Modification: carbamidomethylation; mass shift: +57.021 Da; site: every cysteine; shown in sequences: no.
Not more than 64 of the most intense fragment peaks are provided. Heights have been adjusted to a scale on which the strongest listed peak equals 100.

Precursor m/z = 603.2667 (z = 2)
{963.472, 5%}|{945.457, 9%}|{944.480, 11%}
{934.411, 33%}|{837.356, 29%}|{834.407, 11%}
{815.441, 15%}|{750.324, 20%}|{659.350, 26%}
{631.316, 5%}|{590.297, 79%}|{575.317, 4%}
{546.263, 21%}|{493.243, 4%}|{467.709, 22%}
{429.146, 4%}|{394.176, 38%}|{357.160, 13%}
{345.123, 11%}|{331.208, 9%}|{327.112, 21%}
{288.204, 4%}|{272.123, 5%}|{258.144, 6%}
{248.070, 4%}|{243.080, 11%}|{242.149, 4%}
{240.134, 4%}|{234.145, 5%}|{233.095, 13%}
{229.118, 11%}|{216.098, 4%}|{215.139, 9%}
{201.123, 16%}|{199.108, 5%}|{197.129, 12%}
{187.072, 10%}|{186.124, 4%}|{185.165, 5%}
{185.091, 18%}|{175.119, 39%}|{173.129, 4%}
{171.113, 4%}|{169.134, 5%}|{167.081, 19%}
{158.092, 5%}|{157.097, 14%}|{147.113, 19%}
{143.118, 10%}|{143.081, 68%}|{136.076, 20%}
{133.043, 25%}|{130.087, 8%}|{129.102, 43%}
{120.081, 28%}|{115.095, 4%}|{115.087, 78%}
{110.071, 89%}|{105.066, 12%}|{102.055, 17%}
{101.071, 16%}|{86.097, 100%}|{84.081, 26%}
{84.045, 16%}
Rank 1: AAEPSCPVCSK [99%]
Molecular formula: C48H80N14O18S2; Precursor error: -2.3 ppm; Share of listed intensity explained: 48%; Bonds covered: 9 of 10; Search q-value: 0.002; Termini: one end was not made by the enzyme
Fragment matches: 84.05 (Imm-E-H2O), 84.08 (Imm-K-NH3), 102.06 (Imm-E), 115.09 (a2), 129.10 (y1-H2O), 130.09 (y1-NH3), 133.04 (Imm-C(cam)), 143.08 (b2), 147.11 (y1), 234.15 (y2), 272.12 (b3), 327.11 (int(PSC-H2O)), 345.12 (int(PSC)), 357.16 (int(CPV)), 394.18 (y3), 467.71 (y8 2+), 493.24 (y4), 590.30 (y5), 750.32 (y6), 837.36 (y7), 934.41 (y8)

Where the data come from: organism=Dreissena polymorpha. The peptides come from proteins digested with trypsin. Acquired on Q Exactive HF.